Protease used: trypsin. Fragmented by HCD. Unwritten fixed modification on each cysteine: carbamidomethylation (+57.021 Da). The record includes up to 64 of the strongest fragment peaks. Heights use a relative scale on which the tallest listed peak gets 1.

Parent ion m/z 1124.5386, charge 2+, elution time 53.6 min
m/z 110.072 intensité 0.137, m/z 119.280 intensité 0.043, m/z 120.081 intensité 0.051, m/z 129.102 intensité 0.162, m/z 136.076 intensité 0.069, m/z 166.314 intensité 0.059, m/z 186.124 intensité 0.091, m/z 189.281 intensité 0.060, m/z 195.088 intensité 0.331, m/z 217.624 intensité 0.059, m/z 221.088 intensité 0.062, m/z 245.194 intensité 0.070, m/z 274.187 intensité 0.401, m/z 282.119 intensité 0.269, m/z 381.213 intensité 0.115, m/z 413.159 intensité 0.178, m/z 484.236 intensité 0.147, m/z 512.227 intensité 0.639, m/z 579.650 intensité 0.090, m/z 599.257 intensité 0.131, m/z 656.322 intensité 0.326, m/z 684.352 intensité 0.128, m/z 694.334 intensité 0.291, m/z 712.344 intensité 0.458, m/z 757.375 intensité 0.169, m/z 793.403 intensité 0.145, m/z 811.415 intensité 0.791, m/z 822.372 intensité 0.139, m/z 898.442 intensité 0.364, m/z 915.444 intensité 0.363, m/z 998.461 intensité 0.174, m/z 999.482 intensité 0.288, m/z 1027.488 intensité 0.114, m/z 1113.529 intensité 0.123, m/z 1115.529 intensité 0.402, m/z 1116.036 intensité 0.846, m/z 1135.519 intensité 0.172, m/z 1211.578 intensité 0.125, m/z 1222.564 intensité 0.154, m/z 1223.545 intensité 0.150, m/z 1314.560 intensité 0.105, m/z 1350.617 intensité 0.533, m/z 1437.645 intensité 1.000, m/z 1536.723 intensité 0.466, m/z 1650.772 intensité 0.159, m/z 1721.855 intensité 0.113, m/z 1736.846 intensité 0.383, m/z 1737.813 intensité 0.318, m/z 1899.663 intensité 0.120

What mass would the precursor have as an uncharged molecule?
The m/z less the proton mass (1.00728), all multiplied by 2, is 2247.063 Da.

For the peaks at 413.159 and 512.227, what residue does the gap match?
Taking the difference yields 99.068, in agreement with valine (V), residue mass 99.068.

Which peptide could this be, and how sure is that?
HGSMVSLVSGASGYSATSTSSFK
Reliability: probable, 90%
Competing matches: none found

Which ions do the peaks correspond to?
110.072,imm(H)
120.081,imm(F)
129.102,y1-H2O
136.076,imm(Y)
195.088,b2
282.119,b3
381.213,y3
413.159,b4
484.236,a5
512.227,b5
599.257,b6
656.322,y6
684.352,a7
694.334,b7-H2O
712.344,b7
757.375,y7
793.403,b8-H2O
811.415,b8
898.442,b9
915.444,y9
1027.488,y21++
1113.529,b12
1115.529,prec-H2O++
1116.036,prec-H2O++ 13C
1135.519,y11
1222.564,y12
1350.617,y14
1437.645,y15
1536.723,y16
1736.846,y18

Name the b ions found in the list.
b2, b3, b4, b5, b6, b7, b8, b9 and b12.

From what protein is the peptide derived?
Ceramide transfer protein (CERT1, Q9Y5P4), residues 130 to 152.